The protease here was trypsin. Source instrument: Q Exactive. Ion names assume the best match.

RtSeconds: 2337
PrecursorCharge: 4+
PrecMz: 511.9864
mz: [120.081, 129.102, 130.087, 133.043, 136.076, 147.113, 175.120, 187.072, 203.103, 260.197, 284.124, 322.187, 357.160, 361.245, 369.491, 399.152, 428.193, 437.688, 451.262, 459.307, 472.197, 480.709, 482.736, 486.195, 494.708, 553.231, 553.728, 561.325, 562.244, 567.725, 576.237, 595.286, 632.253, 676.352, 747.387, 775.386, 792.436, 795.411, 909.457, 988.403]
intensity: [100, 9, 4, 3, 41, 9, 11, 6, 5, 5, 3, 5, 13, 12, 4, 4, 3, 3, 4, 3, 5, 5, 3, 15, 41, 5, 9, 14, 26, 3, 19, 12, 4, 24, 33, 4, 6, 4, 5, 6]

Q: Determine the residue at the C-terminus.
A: Lysine (K)

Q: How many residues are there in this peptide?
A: Its length is 18 residues.

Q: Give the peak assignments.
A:
- 147.113: y1
- 260.197: y2
- 361.245: y3
- 561.325: y5
- 676.352: y6
- 747.387: y7
- 357.160: b3
- 428.193: b4
- 437.688: b8²⁺
- 988.403: b9
- 494.708: b9²⁺
- 576.237: b10²⁺
- 129.102: y1-H2O
- 130.087: y1-NH3
- 486.195: b9-NH3²⁺
- 567.725: b10-NH3²⁺
- 133.043: a1
- 187.072: AD internal
- 120.081: imm(F)
- 136.076: imm(Y)

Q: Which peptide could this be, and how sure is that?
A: C(cam)PVAHHDGNYFADAETLK
Assignment confidence: 0.99
Runners-up: none in contention

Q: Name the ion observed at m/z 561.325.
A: The ion observed at m/z 561.325 is y5. It represents the last 5 residues (AETLK), charge 1+.